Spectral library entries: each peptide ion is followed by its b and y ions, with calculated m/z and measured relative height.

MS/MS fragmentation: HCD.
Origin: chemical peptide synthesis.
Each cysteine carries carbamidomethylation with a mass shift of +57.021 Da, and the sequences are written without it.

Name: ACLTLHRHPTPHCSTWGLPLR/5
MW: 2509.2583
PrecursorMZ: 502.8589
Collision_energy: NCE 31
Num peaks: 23
175.119 267 y1
193.132 286 y3^2+
232.075 71 b2
288.203 163 y2
345.159 15 b3
385.256 999 y3
474.579 19 b12^3+
495.259 55 b8^2+
498.340 24 y4
527.922 40 b13^3+
545.279 20 y9^2+
555.361 84 y5
556.933 43 b14^3+
559.291 15 b5
590.616 27 b15^3+
594.309 52 b10^2+
671.649 25 b17^3+
711.365 62 b12^2+
791.380 20 b13^2+
834.896 15 b14^2+
885.420 26 b15^2+
989.510 36 b8
1006.970 18 b17^2+

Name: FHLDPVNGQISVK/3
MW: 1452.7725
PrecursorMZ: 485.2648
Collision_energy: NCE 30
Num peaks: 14
147.113 330 y1
246.181 56 y2
257.126 30 b4^2+
285.135 217 b2
305.653 39 b5^2+
333.213 243 y3
398.219 95 b3
446.297 168 y4
513.246 742 b4
610.298 799 b5
631.377 303 y6
654.341 42 b12^2+
709.367 149 b6
745.420 999 y7

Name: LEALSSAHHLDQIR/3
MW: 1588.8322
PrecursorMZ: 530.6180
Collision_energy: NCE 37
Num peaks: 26
175.119 314 y1
243.134 999 b2
288.203 70 y2
314.171 275 b3
391.219 298 y6^2+
416.262 601 y3
459.749 509 y7^2+
495.267 112 y8^2+
530.283 29 b10^2+
531.289 369 y4
538.783 198 y9^2+
582.299 572 y10^2+
587.796 11 b11^2+
638.841 244 y11^2+
644.373 652 y5
674.360 423 y12^2+
738.881 119 y13^2+
781.432 920 y6
918.490 286 y7
946.474 6 b9
989.528 104 y8
1059.558 12 b10
1076.560 94 y9
1163.592 157 y10
1174.585 7 b11
1276.676 12 y11

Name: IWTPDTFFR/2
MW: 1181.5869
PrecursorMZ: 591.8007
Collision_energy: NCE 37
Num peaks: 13
175.119 161 y1
300.171 341 b2
322.187 49 y2
391.695 190 y6^2+
401.218 39 b3
442.219 9 y7^2+
469.256 80 y3
535.259 9 y8^2+
570.303 767 y4
685.330 260 y5
782.383 999 y6
883.431 662 y7
1069.510 132 y8

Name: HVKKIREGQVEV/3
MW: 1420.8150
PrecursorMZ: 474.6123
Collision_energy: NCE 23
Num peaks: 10
118.086 203 y1
237.135 52 b2
247.129 51 y2
474.256 136 y4
474.791 75 b8^2+
538.820 154 b9^2+
588.354 582 b10^2+
593.351 22 y10^2+
642.885 21 y11^2+
652.875 999 b11^2+